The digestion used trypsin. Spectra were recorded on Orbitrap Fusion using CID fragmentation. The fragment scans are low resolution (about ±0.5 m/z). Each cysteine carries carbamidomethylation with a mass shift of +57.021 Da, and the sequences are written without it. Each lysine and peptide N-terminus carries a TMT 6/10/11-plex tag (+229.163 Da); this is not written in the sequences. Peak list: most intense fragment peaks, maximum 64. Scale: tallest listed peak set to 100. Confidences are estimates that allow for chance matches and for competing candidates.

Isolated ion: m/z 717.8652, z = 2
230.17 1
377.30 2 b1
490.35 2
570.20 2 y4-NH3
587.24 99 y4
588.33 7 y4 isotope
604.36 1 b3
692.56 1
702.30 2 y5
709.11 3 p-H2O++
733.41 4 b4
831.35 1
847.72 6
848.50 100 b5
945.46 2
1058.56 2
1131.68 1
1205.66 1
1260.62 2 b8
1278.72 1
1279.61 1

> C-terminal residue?
Arginine (R).

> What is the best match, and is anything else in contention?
{"FLNEDPWER": "99%"}

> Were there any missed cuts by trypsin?
Zero.

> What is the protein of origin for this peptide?
acetyl-CoA carboxytransferase (PAPYR_5624, A0ABQ8UHD7), residues 750 to 758.